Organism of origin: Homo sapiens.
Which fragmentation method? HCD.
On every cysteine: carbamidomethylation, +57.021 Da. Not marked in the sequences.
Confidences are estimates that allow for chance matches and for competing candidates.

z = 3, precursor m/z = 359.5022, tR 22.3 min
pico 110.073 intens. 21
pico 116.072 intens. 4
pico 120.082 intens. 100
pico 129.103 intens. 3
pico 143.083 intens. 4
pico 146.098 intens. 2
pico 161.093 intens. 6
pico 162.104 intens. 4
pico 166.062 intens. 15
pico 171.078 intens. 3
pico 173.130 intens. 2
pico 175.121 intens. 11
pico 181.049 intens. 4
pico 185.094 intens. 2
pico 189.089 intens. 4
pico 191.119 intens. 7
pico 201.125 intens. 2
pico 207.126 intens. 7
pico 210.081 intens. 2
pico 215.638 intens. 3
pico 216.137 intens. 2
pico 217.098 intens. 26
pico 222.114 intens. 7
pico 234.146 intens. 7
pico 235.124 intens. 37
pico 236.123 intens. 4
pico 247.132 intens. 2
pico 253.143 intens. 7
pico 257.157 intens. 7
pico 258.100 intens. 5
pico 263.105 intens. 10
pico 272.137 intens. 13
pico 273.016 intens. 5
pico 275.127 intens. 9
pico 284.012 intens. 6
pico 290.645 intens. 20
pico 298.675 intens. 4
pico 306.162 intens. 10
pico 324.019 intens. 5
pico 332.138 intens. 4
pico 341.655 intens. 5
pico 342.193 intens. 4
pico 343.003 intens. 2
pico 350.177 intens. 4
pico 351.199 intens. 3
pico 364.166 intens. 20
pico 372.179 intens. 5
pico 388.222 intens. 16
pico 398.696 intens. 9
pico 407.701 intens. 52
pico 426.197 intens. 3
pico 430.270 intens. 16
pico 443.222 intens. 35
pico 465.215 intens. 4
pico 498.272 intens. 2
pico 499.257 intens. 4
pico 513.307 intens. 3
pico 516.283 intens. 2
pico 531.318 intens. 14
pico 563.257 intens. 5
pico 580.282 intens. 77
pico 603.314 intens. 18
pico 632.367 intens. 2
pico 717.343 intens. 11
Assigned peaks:
mz,ion
110.073,Imm-H
120.082,Imm-F
175.121,y1
222.114,y3 2+
247.132,internal-HH-CO
263.105,b2
272.137,y6 3+
275.127,internal-HH
290.645,y4 2+
306.162,y2
372.179,internal-PHH
407.701,y6 2+
426.197,y3-NH3
443.222,y3
465.215,y7 2+
563.257,y4-NH3
580.282,y4
717.343,y5
Candidate peptides:
1) FDPHHHMR	99%
Modified residues: none
Elemental formula: C47H65N17O11S
Calculated mass: 1075.4770 Da
Precursor mass error: +7.2 ppm
Species: Homo sapiens